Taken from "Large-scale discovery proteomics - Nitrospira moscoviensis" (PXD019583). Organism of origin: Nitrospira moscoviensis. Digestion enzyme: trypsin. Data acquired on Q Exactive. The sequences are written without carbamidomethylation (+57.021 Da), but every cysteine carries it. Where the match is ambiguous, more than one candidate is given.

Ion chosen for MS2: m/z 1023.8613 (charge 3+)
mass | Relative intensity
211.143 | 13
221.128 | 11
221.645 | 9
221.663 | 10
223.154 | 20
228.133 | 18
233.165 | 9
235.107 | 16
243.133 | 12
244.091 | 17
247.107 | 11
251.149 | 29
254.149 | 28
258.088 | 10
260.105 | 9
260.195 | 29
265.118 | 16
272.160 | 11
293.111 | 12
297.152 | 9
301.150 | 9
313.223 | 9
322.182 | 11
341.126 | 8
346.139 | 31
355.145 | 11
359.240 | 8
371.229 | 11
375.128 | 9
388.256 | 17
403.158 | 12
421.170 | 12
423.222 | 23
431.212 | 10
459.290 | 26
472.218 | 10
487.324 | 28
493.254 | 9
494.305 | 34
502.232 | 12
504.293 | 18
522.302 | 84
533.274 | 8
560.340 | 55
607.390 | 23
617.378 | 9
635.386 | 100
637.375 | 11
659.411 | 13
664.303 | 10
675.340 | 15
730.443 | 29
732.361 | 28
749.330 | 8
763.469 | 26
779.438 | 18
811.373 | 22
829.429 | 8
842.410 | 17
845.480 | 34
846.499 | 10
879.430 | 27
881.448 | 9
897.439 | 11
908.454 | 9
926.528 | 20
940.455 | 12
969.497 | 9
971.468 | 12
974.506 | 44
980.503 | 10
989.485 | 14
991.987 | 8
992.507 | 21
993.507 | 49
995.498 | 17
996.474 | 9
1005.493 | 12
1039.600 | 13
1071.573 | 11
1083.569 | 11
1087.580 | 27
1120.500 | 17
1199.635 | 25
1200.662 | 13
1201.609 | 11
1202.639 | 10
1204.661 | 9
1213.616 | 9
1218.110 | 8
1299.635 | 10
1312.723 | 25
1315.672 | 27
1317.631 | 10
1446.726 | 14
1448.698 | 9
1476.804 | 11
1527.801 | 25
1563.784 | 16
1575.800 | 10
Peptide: LSALHIPIKDQMEFMNNLEDAVTAQLK
Match confidence: 0.99
Elemental formula: C135H221N35O42S2
Calculated monoisotopic mass: 3068.5675 Da
Bonds covered: 15 of 26
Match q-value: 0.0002
Protein match: Uncharacterized protein (NITMOv2_1184, A0A0K2G9I3)
Position in protein: 64-90
Taxon: Nitrospira moscoviensis
Measured neutral mass: 3068.562 Da
Residues whose order the peaks leave open: L1-A3, L4-H5, P7-E13, L26-K27
Matched peaks: 260.20 [y2+], 388.26 [y3+], 459.29 [y4+], 560.34 [y5+], 659.41 [y6+], 730.44 [y7+], 845.48 [y8+], 974.51 [y9+], 1087.58 [y10+], 1315.67 [y12+], 1446.73 [y13+], 1218.11 [y21++], 272.16 [b3+], 522.30 [b5+], 635.39 [b6+], 1476.80 [b13+], 991.99 [b17++], 371.23 [y3-NH3+], 1575.80 [y14-H2O+], 254.15 [b3-H2O+], 504.29 [b5-H2O+], 617.38 [b6-H2O+], 494.31 [a5+], 607.39 [a6+], 301.15 [int. TAQ]
Apparently also in the isolation window: EYAGVSQLCLYYIGGILK/2 at m/z 1024.03, with 293.11 [b2+], 421.17 [b4+], 487.32 [y5+], 763.47 [y7+], 926.53 [y8+], 1312.72 [y11+]